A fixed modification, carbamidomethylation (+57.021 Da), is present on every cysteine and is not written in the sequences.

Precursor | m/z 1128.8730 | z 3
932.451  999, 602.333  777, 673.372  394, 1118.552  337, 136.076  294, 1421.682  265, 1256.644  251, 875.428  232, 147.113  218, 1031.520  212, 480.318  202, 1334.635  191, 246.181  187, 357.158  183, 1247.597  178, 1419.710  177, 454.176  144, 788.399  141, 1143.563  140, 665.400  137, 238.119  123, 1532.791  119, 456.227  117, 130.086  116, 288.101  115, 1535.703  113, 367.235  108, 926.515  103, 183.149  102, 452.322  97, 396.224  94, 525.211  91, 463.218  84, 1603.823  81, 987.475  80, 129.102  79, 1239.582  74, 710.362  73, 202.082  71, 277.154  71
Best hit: VGLPIGQGGFGCIYLADMNSSESVGSDAPCVVK
Estimated probability: 0.99
Error: +4.0 ppm | Bond coverage: 21 of 32 | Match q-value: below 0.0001 | Source protein: Serine/threonine-protein kinase VRK1 (VRK1, Q99986) | Protein positions: 39-71 | Protein's organism: Homo sapiens | Residues whose order the peaks leave open: V1-P4, G6-Q7, G8-F10, G11-C12, D17-M18, N19-S20, P29-V31
Fragment assignments:
129.10  a2+
130.09  y1-NH3+
136.08  Imm-Y
147.11  y1+
202.08  NS internal
246.18  y2+
277.15  IY internal
357.16  PCV internal
367.24  b4+
396.22  PIGQ internal
452.32  a5+
456.23  PCVV internal
463.22  YLAD internal
480.32  b5+
602.33  y5+
665.40  b7+
673.37  y6+
788.40  y7+
875.43  y8+
926.52  b10+
932.45  y9+
1031.52  y10+
1118.55  y11+
1143.56  b12+
1247.60  y12+
1256.64  b13+
1334.64  y13+
1419.71  b14+
1532.79  b15+
1535.70  y15+
1603.82  b16+

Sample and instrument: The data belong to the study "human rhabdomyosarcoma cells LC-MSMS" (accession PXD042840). The biological material was derived from Homo sapiens. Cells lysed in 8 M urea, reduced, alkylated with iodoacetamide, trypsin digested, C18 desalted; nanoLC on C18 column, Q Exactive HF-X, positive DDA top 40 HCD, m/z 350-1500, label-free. Sample details: strain: RD cell line; EV-A71 strain H; material: cells; medium: DMEM with 2% FBS; treatment: EV-A71 infection + Pien Tze Huang; dose: 20 µg/mL Pien Tze Huang; MOI 0.01; time: 24 h. Digestion of the proteins employed trypsin. How were the ions fragmented? By HCD.